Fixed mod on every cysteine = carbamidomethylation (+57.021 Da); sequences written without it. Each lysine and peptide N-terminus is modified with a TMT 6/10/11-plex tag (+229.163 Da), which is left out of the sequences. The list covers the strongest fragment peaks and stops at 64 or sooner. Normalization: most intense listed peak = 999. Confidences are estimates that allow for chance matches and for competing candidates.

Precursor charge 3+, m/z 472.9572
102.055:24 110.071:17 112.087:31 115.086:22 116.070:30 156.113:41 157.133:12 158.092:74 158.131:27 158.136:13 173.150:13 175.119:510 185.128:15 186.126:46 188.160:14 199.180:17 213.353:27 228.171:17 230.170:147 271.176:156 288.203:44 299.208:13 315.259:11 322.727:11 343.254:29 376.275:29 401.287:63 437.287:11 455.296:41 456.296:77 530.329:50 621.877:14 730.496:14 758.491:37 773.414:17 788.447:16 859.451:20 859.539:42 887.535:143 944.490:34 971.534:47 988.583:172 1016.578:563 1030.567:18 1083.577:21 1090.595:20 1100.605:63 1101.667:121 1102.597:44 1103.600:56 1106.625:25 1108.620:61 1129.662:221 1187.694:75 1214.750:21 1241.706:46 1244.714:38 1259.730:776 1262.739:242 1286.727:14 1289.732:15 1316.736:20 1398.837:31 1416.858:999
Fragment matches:
- y1 +R, 175.119
- y2 +I, 288.203
- y3 +L, 401.287
- y4 +E, 530.329
- y6 +NE, 773.414
- b2++ +GK, 322.727
- b3 +N, 758.491
- b4 +E, 887.535
- b5 +E, 1016.578
- b6 +L, 1129.662
- b7++ +I, 621.877
- y1-NH3, 158.092
- y2-NH3, 271.176
- a3, 730.496
- a4, 859.539
- a5, 988.583
- a6, 1101.667
- p, 1416.858
- imm E, 102.055
- imm R-NH3, 112.087
- whole tag, 230.170
First choice: GKNEELIR
Conf.: secure
PTMs: only the fixed ones
Calculated mass: 1415.8502 Da
Error: -0.3 ppm
Cleavages seen: 6 of 7
Protein: Lysophospholipase D GDPD3 (GDPD3, Q7L5L3)
Protein positions: 153-160
Observed mass: 1415.850 Da
Order not fixed by the main ion series: G1-K2

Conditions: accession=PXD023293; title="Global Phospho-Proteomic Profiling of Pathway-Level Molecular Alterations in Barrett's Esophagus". The sample derives from Homo sapiens. Recorded for this sample: material: esophageal biopsy; multiplexed: Barrett's esophagus, paired adjacent normal and non-Barrett's control biopsies. Protease: trypsin. The instrument used was Q Exactive HF-X. Charge deconvolution was applied to those fragments whose charge was readable.